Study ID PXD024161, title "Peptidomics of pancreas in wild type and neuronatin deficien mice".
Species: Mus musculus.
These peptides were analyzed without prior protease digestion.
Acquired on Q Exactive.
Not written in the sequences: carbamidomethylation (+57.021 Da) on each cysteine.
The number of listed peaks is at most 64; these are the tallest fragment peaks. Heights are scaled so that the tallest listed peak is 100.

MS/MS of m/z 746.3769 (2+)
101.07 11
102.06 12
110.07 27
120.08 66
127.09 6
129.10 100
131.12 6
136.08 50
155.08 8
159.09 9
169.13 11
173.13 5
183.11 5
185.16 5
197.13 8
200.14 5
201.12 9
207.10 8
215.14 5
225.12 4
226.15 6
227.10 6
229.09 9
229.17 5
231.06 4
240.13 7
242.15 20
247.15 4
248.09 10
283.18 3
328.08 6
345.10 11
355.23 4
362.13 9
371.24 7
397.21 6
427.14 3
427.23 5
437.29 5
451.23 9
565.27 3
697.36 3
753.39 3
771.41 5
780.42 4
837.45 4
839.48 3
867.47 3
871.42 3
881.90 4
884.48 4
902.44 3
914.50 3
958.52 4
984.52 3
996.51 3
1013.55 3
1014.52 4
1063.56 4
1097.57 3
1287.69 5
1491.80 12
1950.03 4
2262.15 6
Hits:
1. LQLSTGNGLFVNND (90%)
Modified residues: none
Elemental formula: C64H102N18O23
Calculated mass: 1490.7365 Da
Precursor mass error: +1.8 ppm
Intensity explained: 27%
Cleavages seen: 6 of 13
Neutral mass: 1490.739 Da
Peak annotations: imm(Q) at 101.07; imm(F) at 120.08; b2-NH3 at 225.12; internal GNG at 229.09; y2-NH3 at 231.06; b2 at 242.15; y2 at 248.09; y3-NH3 at 345.10; b3 at 355.23; y3 at 362.13; b8-H2O at 753.39; b8 at 771.41; b9 at 884.48; b10-NH3 at 1014.52